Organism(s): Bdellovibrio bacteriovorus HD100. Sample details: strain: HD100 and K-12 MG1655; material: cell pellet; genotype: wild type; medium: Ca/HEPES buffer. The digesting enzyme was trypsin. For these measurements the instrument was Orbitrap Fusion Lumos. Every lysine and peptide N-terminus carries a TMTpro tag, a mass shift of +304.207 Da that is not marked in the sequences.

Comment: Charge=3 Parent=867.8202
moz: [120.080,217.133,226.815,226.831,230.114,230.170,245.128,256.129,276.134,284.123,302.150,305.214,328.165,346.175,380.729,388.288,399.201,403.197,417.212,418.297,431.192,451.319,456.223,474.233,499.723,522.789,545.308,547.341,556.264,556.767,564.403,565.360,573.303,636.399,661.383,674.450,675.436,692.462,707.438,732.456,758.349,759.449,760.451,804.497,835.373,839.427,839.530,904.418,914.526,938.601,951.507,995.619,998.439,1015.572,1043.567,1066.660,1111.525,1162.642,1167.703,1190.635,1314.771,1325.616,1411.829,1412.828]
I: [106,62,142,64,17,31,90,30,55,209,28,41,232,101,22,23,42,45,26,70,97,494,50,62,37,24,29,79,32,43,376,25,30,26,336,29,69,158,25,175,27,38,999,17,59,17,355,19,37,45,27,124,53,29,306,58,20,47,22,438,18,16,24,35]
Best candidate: LENVPGEFPFTAGVFQLK, 0.99
Elemental formula: C111[13C]14H191N23[15N]4O32
Monoisotopic mass: 2600.4500 Da
Intensity explained: 84%
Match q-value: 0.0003
Species: Bdellovibrio bacteriovorus
Annotated peaks: 451.319 -> y1, 564.403 -> y2, 692.462 -> y3, 839.530 -> y4, 938.601 -> y5, 995.619 -> y6, 1066.660 -> y7, 1167.703 -> y8, 1314.771 -> y9, 1411.829 -> y10, 418.297 -> b1, 547.341 -> b2, 661.383 -> b3, 760.451 -> b4, 914.526 -> b6, 1043.567 -> b7, 1190.635 -> b8, 674.450 -> y3-H2O, 675.436 -> y3-NH3, 732.456 -> a4, 1015.572 -> a7, 1162.642 -> a8, 217.133 -> internal FP-CO, 230.114 -> internal TAG, 245.128 -> internal FP, 276.134 -> internal FQ, 284.123 -> internal PGE, 328.165 -> internal PFT-H2O, 346.175 -> internal PFT, 417.212 -> internal PFTA, 431.192 -> internal PGEF, 474.233 -> internal PFTAG, 573.303 -> internal PFTAGV, 120.080 -> Imm-F, 305.214 -> whole tag, 1412.828 -> y10 M+1